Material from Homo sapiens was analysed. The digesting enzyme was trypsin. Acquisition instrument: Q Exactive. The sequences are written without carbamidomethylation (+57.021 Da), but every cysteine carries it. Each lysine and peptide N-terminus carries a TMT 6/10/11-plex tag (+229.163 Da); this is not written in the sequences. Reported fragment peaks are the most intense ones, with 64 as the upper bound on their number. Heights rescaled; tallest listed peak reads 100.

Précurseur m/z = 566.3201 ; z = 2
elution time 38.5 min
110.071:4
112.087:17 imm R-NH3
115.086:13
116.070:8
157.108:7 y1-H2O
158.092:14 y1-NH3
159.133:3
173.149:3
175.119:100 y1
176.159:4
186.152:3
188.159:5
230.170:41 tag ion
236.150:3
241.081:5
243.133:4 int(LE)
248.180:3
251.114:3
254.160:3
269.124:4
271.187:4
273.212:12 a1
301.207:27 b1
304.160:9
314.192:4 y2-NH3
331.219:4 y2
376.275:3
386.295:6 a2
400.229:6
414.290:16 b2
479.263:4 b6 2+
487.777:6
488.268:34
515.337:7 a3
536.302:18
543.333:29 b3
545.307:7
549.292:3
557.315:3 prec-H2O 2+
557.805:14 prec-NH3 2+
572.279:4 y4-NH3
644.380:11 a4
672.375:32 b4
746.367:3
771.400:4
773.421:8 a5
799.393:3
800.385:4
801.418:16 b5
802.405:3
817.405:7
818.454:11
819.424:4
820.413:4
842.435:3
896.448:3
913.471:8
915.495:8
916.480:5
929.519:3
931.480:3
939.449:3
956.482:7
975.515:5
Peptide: ALEEERR - very likely
Chemical formula: C44[13C]4H83N14[15N]O16
Matched intensity: 61%
Bonds covered: 6 of 6
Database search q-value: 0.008
Observed mass: 1130.626 Da